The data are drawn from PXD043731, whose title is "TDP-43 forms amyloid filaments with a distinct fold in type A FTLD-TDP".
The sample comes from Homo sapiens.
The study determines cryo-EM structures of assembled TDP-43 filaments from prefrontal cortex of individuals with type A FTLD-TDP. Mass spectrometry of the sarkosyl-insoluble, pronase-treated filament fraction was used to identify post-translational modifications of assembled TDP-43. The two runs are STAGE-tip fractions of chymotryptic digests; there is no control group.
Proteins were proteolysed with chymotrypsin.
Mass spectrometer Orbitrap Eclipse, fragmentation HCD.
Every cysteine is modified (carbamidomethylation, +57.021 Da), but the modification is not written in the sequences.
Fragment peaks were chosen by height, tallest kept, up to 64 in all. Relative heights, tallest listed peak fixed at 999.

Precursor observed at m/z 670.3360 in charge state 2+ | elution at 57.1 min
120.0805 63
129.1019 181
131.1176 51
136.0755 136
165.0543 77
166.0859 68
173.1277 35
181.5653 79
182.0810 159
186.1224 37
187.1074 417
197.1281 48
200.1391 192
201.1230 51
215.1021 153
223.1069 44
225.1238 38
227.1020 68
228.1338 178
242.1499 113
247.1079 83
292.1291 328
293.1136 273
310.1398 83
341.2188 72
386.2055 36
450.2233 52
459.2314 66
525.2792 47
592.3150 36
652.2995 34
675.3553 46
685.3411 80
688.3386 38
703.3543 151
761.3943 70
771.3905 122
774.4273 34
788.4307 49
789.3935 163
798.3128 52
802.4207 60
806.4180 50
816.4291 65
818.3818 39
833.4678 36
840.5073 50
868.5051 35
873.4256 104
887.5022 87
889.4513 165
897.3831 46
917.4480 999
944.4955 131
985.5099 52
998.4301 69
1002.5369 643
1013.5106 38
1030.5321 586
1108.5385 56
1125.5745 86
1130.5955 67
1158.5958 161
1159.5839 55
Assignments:
182.08,y1 +Y
310.14,y2 +Q
1125.57,y9
215.10,b2 +DV
525.28,b5 +GPR
688.34,b6 +Y
789.39,b7 +T
917.45,b8 +Q
459.23,b8++
1030.53,b9 +L
1158.60,b10 +Q
292.13,y2-H2O
293.11,y2-NH3
1108.54,y9-NH3
771.39,b7-H2O
450.22,b8-H2O++
1013.51,b9-NH3
187.11,a2
761.39,a7
889.45,a8
1002.54,a9
1130.60,a10
242.15,int. QL
136.08,Y immonium
First choice: DVGPRYTQLQY [confident, 99%]
Modifications: none; Elemental formula: C60H90N16O19; Monoisotopic mass: 1338.6568 Da; Precursor error: +0.5 ppm; Matched intensity: 65%; Bond coverage: 7 of 10; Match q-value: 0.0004; Source protein: Mitogen-activated protein kinase 3 (MAPK3, P27361)